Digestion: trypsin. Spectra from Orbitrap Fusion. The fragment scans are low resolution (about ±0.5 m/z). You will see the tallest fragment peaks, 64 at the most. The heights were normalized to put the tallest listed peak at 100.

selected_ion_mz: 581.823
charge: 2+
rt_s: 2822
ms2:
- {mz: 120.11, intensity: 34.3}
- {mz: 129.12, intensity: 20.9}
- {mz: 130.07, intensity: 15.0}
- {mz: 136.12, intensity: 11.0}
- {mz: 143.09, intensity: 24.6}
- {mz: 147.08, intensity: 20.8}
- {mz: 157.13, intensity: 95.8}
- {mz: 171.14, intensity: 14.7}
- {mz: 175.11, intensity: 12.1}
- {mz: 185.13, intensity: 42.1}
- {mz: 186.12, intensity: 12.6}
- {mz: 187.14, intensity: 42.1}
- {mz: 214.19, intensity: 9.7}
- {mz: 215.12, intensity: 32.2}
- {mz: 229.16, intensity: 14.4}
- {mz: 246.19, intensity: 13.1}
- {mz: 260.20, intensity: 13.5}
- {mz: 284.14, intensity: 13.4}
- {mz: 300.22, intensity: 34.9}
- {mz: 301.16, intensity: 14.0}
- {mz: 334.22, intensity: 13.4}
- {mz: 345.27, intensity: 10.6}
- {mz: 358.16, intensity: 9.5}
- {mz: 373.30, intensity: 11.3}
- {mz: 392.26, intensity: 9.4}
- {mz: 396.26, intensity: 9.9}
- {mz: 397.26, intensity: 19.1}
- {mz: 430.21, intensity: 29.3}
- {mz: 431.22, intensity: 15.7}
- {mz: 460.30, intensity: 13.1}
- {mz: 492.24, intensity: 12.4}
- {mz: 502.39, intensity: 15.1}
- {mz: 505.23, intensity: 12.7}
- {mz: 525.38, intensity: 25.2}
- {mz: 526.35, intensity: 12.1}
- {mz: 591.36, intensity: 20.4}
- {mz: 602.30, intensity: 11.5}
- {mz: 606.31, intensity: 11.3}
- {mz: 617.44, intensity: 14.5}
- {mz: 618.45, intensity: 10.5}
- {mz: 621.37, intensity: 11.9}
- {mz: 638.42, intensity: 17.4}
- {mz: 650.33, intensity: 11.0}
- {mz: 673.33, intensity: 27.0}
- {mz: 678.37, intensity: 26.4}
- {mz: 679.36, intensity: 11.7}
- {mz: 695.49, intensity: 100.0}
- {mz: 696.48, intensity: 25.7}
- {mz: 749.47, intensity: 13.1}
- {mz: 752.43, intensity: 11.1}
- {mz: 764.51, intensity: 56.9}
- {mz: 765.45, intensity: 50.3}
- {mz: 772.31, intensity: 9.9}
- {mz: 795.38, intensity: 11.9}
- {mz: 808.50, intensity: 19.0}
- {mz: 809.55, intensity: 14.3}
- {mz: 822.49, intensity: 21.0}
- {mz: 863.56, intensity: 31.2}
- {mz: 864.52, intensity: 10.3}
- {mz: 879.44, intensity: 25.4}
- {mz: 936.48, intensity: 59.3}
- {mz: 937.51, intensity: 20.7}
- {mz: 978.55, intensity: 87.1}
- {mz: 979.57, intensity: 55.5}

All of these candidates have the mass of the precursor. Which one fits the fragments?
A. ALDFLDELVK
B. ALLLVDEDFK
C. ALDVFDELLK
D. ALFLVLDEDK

Option C: ALDVFDELLK.

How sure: 0.99
What each peak is: y(1) (147.08); y(2) (260.20); y(3) (373.30); y(4) (502.39); y(5) (617.44); y(6) (764.51); y(7) (863.56); y(8) (978.55); b(2) (185.13); b(3) (300.22); y(1)-18 (129.12); b(7)-18 (772.31); a(2) (157.13); immonium F (120.11); y(7) iso1 (864.52); y(8) iso1 (979.57)